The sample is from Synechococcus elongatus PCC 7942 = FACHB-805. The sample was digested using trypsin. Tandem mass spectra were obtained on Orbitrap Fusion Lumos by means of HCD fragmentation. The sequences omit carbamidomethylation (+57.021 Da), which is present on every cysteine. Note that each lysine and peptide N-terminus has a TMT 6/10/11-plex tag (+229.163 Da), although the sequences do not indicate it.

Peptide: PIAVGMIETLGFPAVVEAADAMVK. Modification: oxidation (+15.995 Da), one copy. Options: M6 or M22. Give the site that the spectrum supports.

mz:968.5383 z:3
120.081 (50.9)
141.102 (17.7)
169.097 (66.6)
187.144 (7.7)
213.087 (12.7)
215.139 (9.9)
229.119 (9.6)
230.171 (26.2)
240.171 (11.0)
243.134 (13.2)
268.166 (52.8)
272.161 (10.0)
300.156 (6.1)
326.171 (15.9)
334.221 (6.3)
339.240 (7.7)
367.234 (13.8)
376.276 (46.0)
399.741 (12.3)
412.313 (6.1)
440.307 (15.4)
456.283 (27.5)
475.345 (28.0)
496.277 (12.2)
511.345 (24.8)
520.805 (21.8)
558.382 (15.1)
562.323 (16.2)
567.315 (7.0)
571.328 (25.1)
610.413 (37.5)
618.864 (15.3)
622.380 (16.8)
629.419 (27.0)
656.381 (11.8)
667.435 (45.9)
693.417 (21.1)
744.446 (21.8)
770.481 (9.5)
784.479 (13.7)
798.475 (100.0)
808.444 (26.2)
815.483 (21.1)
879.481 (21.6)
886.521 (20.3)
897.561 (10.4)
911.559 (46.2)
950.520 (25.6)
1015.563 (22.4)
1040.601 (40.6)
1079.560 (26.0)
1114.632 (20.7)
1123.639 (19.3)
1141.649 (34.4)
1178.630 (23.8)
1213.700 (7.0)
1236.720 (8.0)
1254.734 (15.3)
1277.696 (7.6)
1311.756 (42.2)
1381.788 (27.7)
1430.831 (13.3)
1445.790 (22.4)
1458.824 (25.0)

PIAVGMIETLGFPAVVEAADAM[Oxidation]VK, modified at M22. Fits M22, not M6: b6 at 798.475, b7 at 911.559 and b11 at 1311.756.

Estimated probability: 0.99
Ions assigned: 120.08 -> Imm-F, 141.10 -> int(PA-CO), 169.10 -> int(PA), 187.14 -> int(TL-CO), 215.14 -> int(TL), 229.12 -> int(VE), 230.17 -> intact tag, 243.13 -> int(IE), 268.17 -> int(PAV), 272.16 -> int(TLG), 300.16 -> int(VEA), 367.23 -> int(PAVV), 376.28 -> y1, 412.31 -> a2, 440.31 -> b2, 475.35 -> y2, 496.28 -> int(PAVVE), 511.35 -> b3, 558.38 -> y3-CH4SO, 567.32 -> int(PAVVEA), 610.41 -> b4, 622.38 -> y3, 629.42 -> y4-CH4SO, 667.44 -> b5, 693.42 -> y4, 744.45 -> y5-CH4SO, 770.48 -> a6, 798.48 -> b6, 808.44 -> y5, 815.48 -> y6-CH4SO, 879.48 -> y6, 886.52 -> y7-CH4SO, 911.56 -> b7, 950.52 -> y7, 1015.56 -> y8-CH4SO, 1040.60 -> b8, 1079.56 -> y8, 1114.63 -> y9-CH4SO, 1123.64 -> b9-H2O, 1141.65 -> b9, 1178.63 -> y9, 1213.70 -> y10-CH4SO, 1236.72 -> b10-H2O, 1254.73 -> b10, 1277.70 -> y10, 1311.76 -> b11, 1381.79 -> y12-CH4SO, 1430.83 -> a12, 1445.79 -> y12, 1458.82 -> b12